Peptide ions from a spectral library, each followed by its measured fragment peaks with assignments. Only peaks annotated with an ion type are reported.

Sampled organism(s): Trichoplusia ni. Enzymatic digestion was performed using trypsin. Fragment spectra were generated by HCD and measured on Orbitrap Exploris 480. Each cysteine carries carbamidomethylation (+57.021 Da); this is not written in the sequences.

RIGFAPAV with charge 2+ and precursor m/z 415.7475
545.323, 1000 [b5]
517.328, 397 [a5]
685.419, 381 [a7]
713.414, 252 [b7]
169.098, 168 [int AP]
474.285, 158 [b4]
286.178, 140 [y3]
141.103, 94 [int AP-CO]
446.290, 46 [a4]
189.125, 27 [y2]
642.376, 25 [b6]
273.165, 19 [b5++]
528.297, 17 [b5-NH3]
457.259, 12 [b4-NH3]
327.216, 12 [b3]
321.691, 11 [b6++]
120.081, 10 [imm(F)]
Posterior probability: 99%

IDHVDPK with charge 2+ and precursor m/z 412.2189
244.167, 1000 [y2]
580.275, 338 [b5]
129.103, 331 [y1-H2O]
147.114, 315 [y1]
352.164, 306 [int DHV]
366.179, 274 [b3]
467.192, 227 [int DHVD]
226.156, 200 [y2-H2O]
253.094, 109 [int DH]
348.169, 80 [b3-H2O]
562.266, 67 [b5-H2O]
130.088, 62 [y1-NH3]
465.250, 51 [b4]
237.137, 43 [int HV]
710.353, 36 [y6]
227.140, 32 [y2-NH3]
359.196, 30 [y3]
209.141, 23 [int HV-CO]
201.125, 22 [a2]
437.254, 22 [a4]
Posterior probability: 98%

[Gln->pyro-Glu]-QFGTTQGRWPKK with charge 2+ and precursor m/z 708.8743
859.412, 1000 [b8]
129.103, 999 [y1-H2O]
226.156, 995 [int PK]
771.469, 850 [y6]
1045.492, 729 [b9]
1270.646, 721 [b11]
147.114, 666 [y1]
899.529, 604 [y7]
372.261, 594 [y3]
1017.493, 591 [a9]
131.083, 504 [int GT-CO]
1000.579, 493 [y8]
500.216, 453 [b5-H2O]
130.087, 432 [y1-NH3]
699.871, 410 [precursor-H2O++]
399.168, 340 [b4-H2O]
417.178, 337 [b4]
500.790, 337 [y8++]
120.082, 264 [imm(F)]
882.504, 233 [y7-NH3]
259.109, 221 [b2]
754.437, 221 [y6-NH3]
231.114, 203 [a2]
579.828, 189 [y10++]
389.185, 179 [a4]
558.342, 175 [y4]
159.093, 160 [imm(W)]
159.077, 143 [int GT]
983.554, 114 [y8-NH3]
342.189, 112 [int QGR]
316.133, 107 [b3]
275.209, 102 [y2]
1028.464, 101 [b9-NH3]
Posterior probability: 99%

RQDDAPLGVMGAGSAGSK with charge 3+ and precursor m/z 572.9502
853.421, 1000 [b8]
634.320, 914 [y8]
586.262, 686 [b5]
765.361, 501 [y9]
952.491, 383 [b9]
342.161, 264 [b6++]
924.495, 256 [a9]
506.260, 234 [y6]
515.224, 198 [b4]
577.298, 155 [y7]
129.103, 133 [y1-H2O]
796.400, 133 [b7]
921.451, 125 [y11]
291.168, 124 [y3]
427.214, 124 [b8++]
362.205, 90 [y4]
768.405, 80 [a7]
449.238, 71 [y5]
398.703, 59 [b7++]
234.146, 58 [y2]
825.427, 57 [a8]
616.307, 54 [y8-H2O]
189.071, 54 [int MG]
147.114, 50 [y1]
293.634, 45 [b5++]
383.186, 45 [y9++]
268.167, 44 [int PLG]
864.428, 43 [y10]
183.150, 40 [int PL-CO]
747.350, 38 [y9-H2O]
400.196, 28 [b3]
1034.536, 21 [y12]
130.087, 21 [y1-NH3]
211.145, 20 [int PL]
418.206, 20 [b8-H2O++]
836.394, 20 [b8-NH3]
476.750, 18 [b9++]
568.251, 18 [b5-H2O]
216.135, 18 [y2-H2O]
157.098, 18 [int GV]
260.108, 18 [int MGA]
903.440, 16 [y11-H2O]
161.075, 16 [int MG-CO]
273.158, 16 [y3-H2O]
374.671, 15 [y9-NH3++]
129.067, 15 [int GA]
488.250, 15 [y6-H2O]
567.281, 14 [precursor-NH3+++]
273.121, 13 [int GAGS]
Posterior probability: 99%

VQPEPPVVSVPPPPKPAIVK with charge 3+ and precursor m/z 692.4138
1043.668, 1000 [y10]
228.136, 460 [b2]
522.338, 404 [y10++]
812.013, 400 [y16++ M+1]
849.561, 343 [y8]
579.354, 335 [int PPVVSV]
811.511, 301 [y16++]
393.252, 273 [int PPVV]
946.615, 259 [y9]
211.109, 217 [b2-NH3]
227.104, 183 [int PE]
473.810, 162 [y9++]
294.183, 148 [int PPV]
425.284, 127 [y8++]
527.359, 119 [y5]
752.508, 113 [y7]
480.284, 111 [int PPVVS]
199.109, 89 [int PE-CO]
619.349, 81 [int PEPPVV]
520.280, 70 [int PEPPV]
1229.770, 66 [y12]
195.114, 60 [int PP]
517.317, 59 [int PPPPK]
324.157, 58 [int PEP]
200.141, 52 [a2]
129.103, 49 [y1-H2O]
747.401, 47 [b7]
323.209, 46 [int PPK]
147.114, 45 [y1]
296.200, 35 [int PVV]
1328.838, 34 [y13]
915.501, 33 [b9-H2O]
169.099, 32 [int PA]
1142.740, 32 [y11]
604.386, 31 [int PPKPAI]
1524.961, 29 [y15]
246.183, 25 [y2]
Posterior probability: 99%

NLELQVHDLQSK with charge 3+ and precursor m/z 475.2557
200.140, 1000 [a2]
215.140, 626 [int LE-CO]
727.378, 559 [y6]
534.299, 359 [y9++]
590.313, 323 [y5]
826.450, 312 [y7]
469.244, 309 [y8-NH3++]
364.193, 247 [y6++]
234.147, 245 [y2]
147.114, 243 [y1]
129.103, 221 [y1-H2O]
243.136, 214 [int LE]
242.152, 211 [int LQ]
589.818, 209 [y10-H2O++]
468.751, 149 [y8-H2O++]
211.110, 124 [b2-NH3]
954.506, 118 [y8]
225.125, 116 [int LE-H2O]
357.180, 110 [b3]
228.136, 98 [b2]
817.424, 98 [b7-NH3]
598.822, 97 [y10++]
253.095, 94 [int HD]
709.362, 74 [y6-H2O]
413.726, 70 [y7++]
477.752, 65 [y8++]
Posterior probability: 99%